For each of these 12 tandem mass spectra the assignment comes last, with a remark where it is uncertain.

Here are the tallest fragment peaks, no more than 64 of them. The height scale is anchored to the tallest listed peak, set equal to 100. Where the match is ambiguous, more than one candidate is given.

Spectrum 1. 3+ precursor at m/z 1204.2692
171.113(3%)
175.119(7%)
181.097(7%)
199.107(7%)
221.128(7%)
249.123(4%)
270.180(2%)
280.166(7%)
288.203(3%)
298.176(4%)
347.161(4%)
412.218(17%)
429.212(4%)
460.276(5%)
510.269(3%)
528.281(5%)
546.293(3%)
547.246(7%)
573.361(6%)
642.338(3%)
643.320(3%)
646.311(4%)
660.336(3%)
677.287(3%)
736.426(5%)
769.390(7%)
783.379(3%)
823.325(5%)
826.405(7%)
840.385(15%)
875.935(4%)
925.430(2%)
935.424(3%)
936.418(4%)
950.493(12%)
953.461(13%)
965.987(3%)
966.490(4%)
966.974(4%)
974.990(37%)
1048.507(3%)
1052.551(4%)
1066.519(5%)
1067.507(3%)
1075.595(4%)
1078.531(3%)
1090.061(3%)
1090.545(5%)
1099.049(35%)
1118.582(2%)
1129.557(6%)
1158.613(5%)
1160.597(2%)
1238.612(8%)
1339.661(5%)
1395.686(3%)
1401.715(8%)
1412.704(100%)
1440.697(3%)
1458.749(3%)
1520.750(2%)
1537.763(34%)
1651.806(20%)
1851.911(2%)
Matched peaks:
internal AV	171.113
y1	175.119
internal PT-H2O	181.097
internal PT	199.107
internal TF-CO	221.128
internal TF	249.123
internal VIG	270.180
internal PTV-H2O	280.166
internal PTV	298.176
y3	347.161
internal PTVN	412.218
y5	547.246
b11++	643.320
y6	646.311
y15++	769.390
y7	783.379
y16++	826.405
y8	840.385
y17++	875.935
y9	953.461
y19-H2O++	965.987
y19-NH3++	966.490
y19++	974.990
y20++	1048.507
y10	1052.551
y21-H2O++	1090.061
y21-NH3++	1090.545
y21++	1099.049
y12	1238.612
y13	1339.661
b12-H2O	1395.686
y14	1440.697
y15-NH3	1520.750
y15	1537.763
y16	1651.806
y18	1851.911
Likeliest peptide: INNEWQDAVSKKTFPTVNPTTGEVIGHVAEGDR picked at isotope +1
Conf.: moderate
Other possibilities: IN(+0.98)NEWQDAVSKKTFPTVNPTTGEVIGHVAEGDR (very weak); INN(+0.98)EWQDAVSKKTFPTVNPTTGEVIGHVAEGDR (very weak)
Protein: Aldehyde dehydrogenase X, mitochondrial (ALDH1B1, P30837); Position in protein: 41-73; Species: Homo sapiens

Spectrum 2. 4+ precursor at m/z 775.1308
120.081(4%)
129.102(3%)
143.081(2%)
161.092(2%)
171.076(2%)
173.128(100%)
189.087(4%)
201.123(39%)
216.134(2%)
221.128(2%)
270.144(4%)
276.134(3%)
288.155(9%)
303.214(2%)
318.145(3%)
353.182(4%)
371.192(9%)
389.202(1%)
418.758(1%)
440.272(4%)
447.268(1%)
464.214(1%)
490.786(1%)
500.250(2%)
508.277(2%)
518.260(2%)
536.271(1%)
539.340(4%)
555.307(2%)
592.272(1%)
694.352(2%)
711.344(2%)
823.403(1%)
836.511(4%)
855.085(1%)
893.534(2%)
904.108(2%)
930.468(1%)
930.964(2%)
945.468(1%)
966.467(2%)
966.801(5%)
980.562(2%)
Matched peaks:
immonium F	120.081
y1-H2O	129.102
internal ST-CO	161.092
internal ST-H2O	171.076
a2	173.128
internal ST	189.087
b2	201.123
internal SK	216.134
b3-H2O	270.144
internal FQ	276.134
b3	288.155
y2	303.214
b4-H2O	371.192
b4	389.202
y7++	418.758
y3	440.272
y8++	447.268
internal STFQ	464.214
y9++	490.786
a5	508.277
b5-H2O	518.260
b5	536.271
y4	539.340
y10++	555.307
y12++	694.352
y7	836.511
y8	893.534
y16++	930.468
y16++ M+1	930.964
y24+++	966.467
y24+++ M+1	966.801
y9	980.562
Likeliest peptide: SLSTFQQM(+15.99)WISKQEYDESGPSIVHRK
Conf.: very strong
Mods: oxidation on M8

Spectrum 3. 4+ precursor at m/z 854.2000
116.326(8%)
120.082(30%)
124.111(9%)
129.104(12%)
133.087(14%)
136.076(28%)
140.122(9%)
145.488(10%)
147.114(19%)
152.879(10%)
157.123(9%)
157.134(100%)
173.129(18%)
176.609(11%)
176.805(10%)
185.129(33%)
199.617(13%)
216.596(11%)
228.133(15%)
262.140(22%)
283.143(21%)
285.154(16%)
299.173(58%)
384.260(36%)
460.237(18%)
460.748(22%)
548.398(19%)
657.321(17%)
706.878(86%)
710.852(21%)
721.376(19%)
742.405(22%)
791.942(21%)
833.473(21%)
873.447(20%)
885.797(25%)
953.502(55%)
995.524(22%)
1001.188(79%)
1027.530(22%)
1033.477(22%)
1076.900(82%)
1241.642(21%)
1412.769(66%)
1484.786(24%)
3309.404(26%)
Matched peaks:
immonium F	120.082
y1-H2O	129.104
y1	147.114
a2	157.134
b2	185.129
internal QV	228.133
y2	262.140
b4	299.173
y13++	706.878
y14++	742.405
y15++	791.942
y27+++	953.502
b12	1033.477
y13	1412.769
Likeliest peptide: ALGGLGSGFASN(+0.98)REELSALVAPAFAHTSQVLVDK
Conf.: weak
Other possibilities: ALGGLGSGFASNREELSALVAPAFAHTSQVLVDK picked at isotope +1 (very weak)
Protein: Multifunctional protein CAD (CAD, P27708); Position in protein: 559-592; Species: Homo sapiens

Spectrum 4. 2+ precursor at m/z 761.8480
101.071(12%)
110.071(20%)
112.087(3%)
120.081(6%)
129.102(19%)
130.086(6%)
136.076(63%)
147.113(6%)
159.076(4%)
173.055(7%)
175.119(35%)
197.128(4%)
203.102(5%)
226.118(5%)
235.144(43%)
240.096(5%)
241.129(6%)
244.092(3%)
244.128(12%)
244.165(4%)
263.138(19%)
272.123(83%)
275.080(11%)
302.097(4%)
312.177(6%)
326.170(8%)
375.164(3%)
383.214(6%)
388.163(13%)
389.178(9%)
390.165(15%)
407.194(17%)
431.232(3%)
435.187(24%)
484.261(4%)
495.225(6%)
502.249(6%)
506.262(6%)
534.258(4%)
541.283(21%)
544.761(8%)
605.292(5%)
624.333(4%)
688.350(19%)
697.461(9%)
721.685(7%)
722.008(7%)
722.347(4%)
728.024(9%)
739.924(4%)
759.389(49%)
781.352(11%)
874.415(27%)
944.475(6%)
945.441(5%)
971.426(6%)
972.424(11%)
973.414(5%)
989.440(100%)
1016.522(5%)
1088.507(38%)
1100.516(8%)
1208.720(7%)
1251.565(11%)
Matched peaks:
immonium H	110.071
immonium R-NH3	112.087
immonium F	120.081
immonium Y	136.076
internal GT	159.076
b2	173.055
y1	175.119
internal VY-CO	235.144
a3	244.128
internal VY	263.138
b3	272.123
internal N(+0.98)DA	302.097
y2	312.177
y3	383.214
a4	407.194
b4	435.187
y4	484.261
y9++	495.225
a5	506.262
b5	534.258
y5	541.283
y10++	544.761
y6	688.350
y7	759.389
y8	874.415
y9-H2O	971.426
y9-NH3	972.424
y9	989.440
y10	1088.507
y11	1251.565
Likeliest peptide: GDVYVN(+0.98)DAFGTAHR
Conf.: very strong
Mods: deamidation on N6

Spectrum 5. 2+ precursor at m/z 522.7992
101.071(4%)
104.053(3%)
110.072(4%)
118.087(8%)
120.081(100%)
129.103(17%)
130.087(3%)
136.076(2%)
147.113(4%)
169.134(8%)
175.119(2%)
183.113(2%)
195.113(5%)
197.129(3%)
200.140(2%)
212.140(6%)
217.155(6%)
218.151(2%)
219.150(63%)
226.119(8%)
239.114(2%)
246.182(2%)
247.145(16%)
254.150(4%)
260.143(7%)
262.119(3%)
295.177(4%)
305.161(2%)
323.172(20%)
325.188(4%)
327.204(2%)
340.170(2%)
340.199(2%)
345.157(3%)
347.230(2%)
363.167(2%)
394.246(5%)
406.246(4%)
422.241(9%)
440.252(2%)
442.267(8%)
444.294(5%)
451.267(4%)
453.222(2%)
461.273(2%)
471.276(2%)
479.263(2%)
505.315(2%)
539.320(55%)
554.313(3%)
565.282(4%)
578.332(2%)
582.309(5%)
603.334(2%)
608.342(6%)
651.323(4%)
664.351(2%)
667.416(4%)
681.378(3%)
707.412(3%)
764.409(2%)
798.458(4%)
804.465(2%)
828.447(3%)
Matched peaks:
immonium Q	101.071
immonium M	104.053
y1	118.087
immonium F	120.081
internal PP	195.113
y2	217.155
a2	219.150
internal PQ	226.119
b2	247.145
internal MK	260.143
internal PPQ	323.172
internal PQV	325.188
y3-H2O	327.204
internal PPQV	422.241
y4	442.267
internal KPPQ	451.267
y5	539.320
b5	603.334
y6	667.416
y7	798.458
b7	828.447
Likeliest peptide: FVMKPPQVV
Conf.: very strong
Mods: none; Protein: Eukaryotic translation initiation factor 2 subunit 2 (EIF2S2, P20042); Position in protein: 202-210; Species: Homo sapiens

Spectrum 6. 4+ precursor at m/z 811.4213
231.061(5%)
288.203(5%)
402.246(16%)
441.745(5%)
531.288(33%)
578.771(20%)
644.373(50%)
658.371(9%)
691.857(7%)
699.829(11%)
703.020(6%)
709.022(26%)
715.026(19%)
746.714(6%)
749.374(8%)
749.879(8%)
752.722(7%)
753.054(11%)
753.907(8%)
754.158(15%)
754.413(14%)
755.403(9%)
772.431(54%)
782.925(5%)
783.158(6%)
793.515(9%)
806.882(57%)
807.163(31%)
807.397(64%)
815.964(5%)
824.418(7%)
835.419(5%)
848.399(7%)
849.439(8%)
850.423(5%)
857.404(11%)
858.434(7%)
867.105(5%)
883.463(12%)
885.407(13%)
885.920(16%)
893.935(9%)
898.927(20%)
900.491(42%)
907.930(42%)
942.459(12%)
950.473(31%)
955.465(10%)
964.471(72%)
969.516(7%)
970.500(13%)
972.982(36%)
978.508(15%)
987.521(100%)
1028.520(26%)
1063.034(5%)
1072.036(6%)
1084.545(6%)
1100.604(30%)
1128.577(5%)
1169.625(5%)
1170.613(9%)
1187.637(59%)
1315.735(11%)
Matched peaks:
b2	231.061
y2	288.203
y3	402.246
y7-H2O++	441.745
y4	531.288
b10++	578.771
y5	644.373
y11++	658.371
b12++	699.829
b19+++	715.026
b13++	749.374
b13++ M+1	749.879
b20+++	752.722
b20+++ M+1	753.054
y26++++	753.907
y26++++ M+1	754.158
y26++++ M+2	754.413
y6-NH3	755.403
y6	772.431
b14++	806.882
precursor-NH3++++	807.163
y14++	815.964
b22+++	824.418
b15-H2O++	848.399
b15++	857.404
b23+++	867.105
y7-NH3	883.463
b8	885.407
b16-H2O++	898.927
y7	900.491
b16++	907.930
b17-H2O++	955.465
b17++	964.471
y8-H2O	969.516
y8-NH3	970.500
y8	987.521
b18++	1028.520
b19-H2O++	1063.034
b19++	1072.036
y9	1100.604
b20++	1128.577
y10-H2O	1169.625
y10-NH3	1170.613
y10	1187.637
y11	1315.735
Likeliest peptide: DDANVVRDRDLEVDTTLKSLSQQIENIR
Conf.: very strong
Mods: none; Protein: Collagen alpha-1(I) chain (COL1A1, P02452); Position in protein: 1219-1246; Species: Homo sapiens

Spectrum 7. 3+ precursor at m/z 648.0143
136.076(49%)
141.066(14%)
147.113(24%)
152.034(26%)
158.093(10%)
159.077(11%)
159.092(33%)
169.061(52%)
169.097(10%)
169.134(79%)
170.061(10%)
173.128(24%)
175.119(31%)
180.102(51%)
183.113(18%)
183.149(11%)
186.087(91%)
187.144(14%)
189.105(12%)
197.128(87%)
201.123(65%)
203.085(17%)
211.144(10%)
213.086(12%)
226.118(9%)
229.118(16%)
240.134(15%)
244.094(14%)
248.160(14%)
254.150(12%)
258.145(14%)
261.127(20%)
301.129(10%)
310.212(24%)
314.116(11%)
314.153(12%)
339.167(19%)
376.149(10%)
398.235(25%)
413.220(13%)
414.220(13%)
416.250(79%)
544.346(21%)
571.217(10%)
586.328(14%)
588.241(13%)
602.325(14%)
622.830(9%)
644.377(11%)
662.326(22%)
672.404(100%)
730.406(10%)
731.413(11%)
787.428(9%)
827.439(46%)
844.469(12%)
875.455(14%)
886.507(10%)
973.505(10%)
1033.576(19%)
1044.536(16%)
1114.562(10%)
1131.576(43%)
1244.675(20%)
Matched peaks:
y1	147.113
immonium W	159.092
y2	248.160
internal LPV	310.212
y4-H2O	398.235
y7-NH3++	414.220
y4	416.250
y5	544.346
y11++	622.830
y7-NH3	827.439
y7	844.469
y8	973.505
y9	1044.536
y10-NH3	1114.562
y10	1131.576
y11	1244.675
Likeliest peptide: QVC(+57.02)LPVISAENWKPATK picked at isotope +1
Conf.: strong
Other possibilities: Q(+0.98)VC(+57.02)LPVISAENWKPATK (very weak)
Mods: carbamidomethylation on C3

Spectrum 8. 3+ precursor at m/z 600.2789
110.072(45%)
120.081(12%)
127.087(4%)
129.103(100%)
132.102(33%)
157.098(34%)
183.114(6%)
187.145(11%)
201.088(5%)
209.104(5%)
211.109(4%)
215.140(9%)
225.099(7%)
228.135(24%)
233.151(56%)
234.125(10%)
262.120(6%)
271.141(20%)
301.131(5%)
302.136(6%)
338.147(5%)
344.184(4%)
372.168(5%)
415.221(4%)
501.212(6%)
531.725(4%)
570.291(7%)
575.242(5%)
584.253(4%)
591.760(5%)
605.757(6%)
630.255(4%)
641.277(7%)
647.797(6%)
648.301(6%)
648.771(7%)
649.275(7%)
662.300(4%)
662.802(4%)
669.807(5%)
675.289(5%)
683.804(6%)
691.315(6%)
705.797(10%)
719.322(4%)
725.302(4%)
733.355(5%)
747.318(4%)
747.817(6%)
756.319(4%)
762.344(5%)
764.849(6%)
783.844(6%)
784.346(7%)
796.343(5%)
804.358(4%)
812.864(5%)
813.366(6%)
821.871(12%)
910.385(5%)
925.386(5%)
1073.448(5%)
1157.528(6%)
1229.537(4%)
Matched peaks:
immonium H	110.072
immonium F	120.081
a1	129.103
y1	132.102
b1	157.098
internal AE	201.088
internal HA	209.104
y2-H2O	215.140
internal SH	225.099
y2	233.151
internal NF-CO	234.125
internal NF	262.120
b2	271.141
internal YH	301.131
internal AET	302.136
internal HAE	338.147
y3-H2O	344.184
internal FSH	372.168
y4-H2O	415.221
internal EYHA	501.212
y5	570.291
y11++	647.797
y11++ M+1	648.301
b11-NH3++	675.289
b11++	683.804
y12++	691.315
b12++	719.322
y6	733.355
y13++	764.849
b13++	783.844
b13++ M+1	784.346
y14-H2O++	812.864
y14-H2O++ M+1	813.366
y14++	821.871
y10	1157.528
b10	1229.537
Likeliest peptide: (+43.01)-LNFSHGTHEYHAETI
Conf.: very strong
Mods: carbamylation on the N-terminus; Protein: Pyruvate kinase PKM (PKM, P14618); Position in protein: 74-88; Species: Homo sapiens

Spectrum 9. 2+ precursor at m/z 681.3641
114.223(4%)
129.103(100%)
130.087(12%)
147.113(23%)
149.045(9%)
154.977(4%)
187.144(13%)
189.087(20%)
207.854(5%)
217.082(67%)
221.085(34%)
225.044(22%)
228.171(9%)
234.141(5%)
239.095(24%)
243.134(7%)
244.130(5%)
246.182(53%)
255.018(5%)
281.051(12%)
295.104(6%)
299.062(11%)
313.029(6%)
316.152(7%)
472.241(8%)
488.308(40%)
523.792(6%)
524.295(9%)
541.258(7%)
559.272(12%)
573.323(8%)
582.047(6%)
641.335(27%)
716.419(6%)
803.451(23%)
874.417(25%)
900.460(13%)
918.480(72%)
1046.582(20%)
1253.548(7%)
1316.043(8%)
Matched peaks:
y1-H2O	129.103
y1-NH3	130.087
y1	147.113
a2	189.087
b2	217.082
y2-H2O	228.171
internal IE	243.134
internal KD	244.130
y2	246.182
b3	316.152
internal EVKD	472.241
y4	488.308
y9++	523.792
b5-H2O	541.258
b5	559.272
y10++	573.323
y6	716.419
y7	803.451
b8	874.417
y8-H2O	900.460
y8	918.480
y9	1046.582
Likeliest peptide: SEVKDSLDIEVK
Conf.: very strong
Mods: none; Protein: Endophilin-A1 (SH3GL2, Q99962); Position in protein: 125-136; Species: Homo sapiens

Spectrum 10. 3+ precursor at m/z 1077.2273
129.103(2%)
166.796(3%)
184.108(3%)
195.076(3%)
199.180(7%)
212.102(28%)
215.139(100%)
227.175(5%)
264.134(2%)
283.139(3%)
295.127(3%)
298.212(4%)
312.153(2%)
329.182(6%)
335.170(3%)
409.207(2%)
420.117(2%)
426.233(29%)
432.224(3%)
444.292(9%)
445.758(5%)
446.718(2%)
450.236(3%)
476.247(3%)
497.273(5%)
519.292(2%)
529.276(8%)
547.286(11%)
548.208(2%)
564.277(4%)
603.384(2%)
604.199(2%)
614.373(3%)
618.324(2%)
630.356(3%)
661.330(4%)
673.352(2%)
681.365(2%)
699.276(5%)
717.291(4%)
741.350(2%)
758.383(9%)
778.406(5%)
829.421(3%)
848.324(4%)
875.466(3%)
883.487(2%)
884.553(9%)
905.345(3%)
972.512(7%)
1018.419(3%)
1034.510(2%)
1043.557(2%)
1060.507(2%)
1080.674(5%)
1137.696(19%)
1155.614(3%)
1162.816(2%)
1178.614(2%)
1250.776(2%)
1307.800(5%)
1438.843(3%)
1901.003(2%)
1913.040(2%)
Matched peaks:
internal NP-CO	184.108
a2	199.180
internal NP	212.102
y2	215.139
b2	227.175
internal APN	283.139
b3	298.212
y3-NH3	312.153
y3	329.182
y4-NH3	409.207
y4	426.233
internal PPPSA	450.236
internal PPPPS	476.247
y5	497.273
internal PPPPSA	547.286
internal PPSAPN	564.277
y8	778.406
y9	875.466
y10	972.512
y11	1043.557
Likeliest peptide: LLAAQNPLSQADRPHQLFADAPPPPSAPNPV
Conf.: strong
Mods: none; Protein: Splicing factor 3B subunit 4 (SF3B4, Q15427); Position in protein: 194-224; Species: Homo sapiens

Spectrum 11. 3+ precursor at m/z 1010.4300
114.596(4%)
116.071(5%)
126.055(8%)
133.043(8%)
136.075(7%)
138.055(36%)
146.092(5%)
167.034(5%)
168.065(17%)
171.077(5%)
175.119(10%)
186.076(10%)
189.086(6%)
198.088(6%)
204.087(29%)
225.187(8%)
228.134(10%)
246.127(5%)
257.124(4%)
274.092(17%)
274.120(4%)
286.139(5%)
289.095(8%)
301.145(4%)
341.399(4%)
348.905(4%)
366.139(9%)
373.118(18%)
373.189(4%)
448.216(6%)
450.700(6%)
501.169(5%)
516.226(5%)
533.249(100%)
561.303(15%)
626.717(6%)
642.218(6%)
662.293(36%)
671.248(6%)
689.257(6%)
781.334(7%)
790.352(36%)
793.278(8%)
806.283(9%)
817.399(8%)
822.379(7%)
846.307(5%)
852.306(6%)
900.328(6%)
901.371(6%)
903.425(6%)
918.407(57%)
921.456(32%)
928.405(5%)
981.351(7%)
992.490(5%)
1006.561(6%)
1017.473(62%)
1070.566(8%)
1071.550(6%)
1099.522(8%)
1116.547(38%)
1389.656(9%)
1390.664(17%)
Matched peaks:
immonium C(cam)	133.043
immonium Y	136.075
b2-H2O	171.077
y1	175.119
b2	189.086
internal VQ	228.134
internal C(+57.02)I-CO	246.127
internal QQ	257.124
internal C(+57.02)I	274.120
b3	286.139
internal C(+57.02)Q	289.095
internal PC(+57.02)D	373.118
internal C(+57.02)IV	373.189
y7-H2O++	450.700
y4-NH3	516.226
y4	533.249
y5	662.293
b6-H2O	671.248
b6	689.257
y6	790.352
internal PC(+57.02)DQYE	793.278
b7	852.306
y7-NH3	901.371
y7	918.407
b8	981.351
y8	1017.473
y9-NH3	1099.522
y9	1116.547
y11	1389.656
y11 M+1	1390.664
Likeliest peptide: TSPC(+57.02)DQYEC(+57.02)QNGAQC(+57.02)IVVQQEPTC(+57.02)R picked at isotope +1
Conf.: strong
Mods: carbamidomethylation on C4, carbamidomethylation on C9, carbamidomethylation on C15 and carbamidomethylation on C24; Protein: Slit homolog 3 protein (SLIT3, O75094); Position in protein: 1120-1144; Species: Homo sapiens

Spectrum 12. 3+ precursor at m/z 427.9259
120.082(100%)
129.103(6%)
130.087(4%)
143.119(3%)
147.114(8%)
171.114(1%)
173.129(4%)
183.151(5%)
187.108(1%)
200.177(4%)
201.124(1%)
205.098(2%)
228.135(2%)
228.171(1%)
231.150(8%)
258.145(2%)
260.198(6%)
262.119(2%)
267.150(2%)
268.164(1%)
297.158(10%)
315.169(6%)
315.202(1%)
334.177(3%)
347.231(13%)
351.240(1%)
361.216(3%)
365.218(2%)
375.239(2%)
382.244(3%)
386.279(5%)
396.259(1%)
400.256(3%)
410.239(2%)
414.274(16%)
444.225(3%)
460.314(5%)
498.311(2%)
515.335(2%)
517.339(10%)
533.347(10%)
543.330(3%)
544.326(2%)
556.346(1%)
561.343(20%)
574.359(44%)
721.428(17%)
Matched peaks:
immonium F	120.082
y1-H2O	129.103
y1-NH3	130.087
internal GL-CO	143.119
y1	147.114
internal GL	171.114
internal LS-CO	173.129
internal VS	187.108
a2	200.177
internal LS	201.124
internal FG	205.098
internal GGL	228.135
b2	228.171
internal GLS	258.145
y2	260.198
internal FGG	262.119
internal GGLS	315.169
b3	315.202
internal SVF	334.177
y3	347.231
y7++	361.216
a4	386.279
b4-H2O	396.259
b4	414.274
y4	460.314
y5	517.339
a5	533.347
b5-H2O	543.330
y6-H2O	556.346
b5	561.343
y6	574.359
y7	721.428
Likeliest peptide: KVSVFFGGLSIK
Conf.: very strong
Mods: none; Protein: ATP-dependent RNA helicase DDX39A (DDX39A, O00148); Position in protein: 143-154; Species: Homo sapiens

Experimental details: The specimen is from Homo sapiens. Fragmentation: HCD.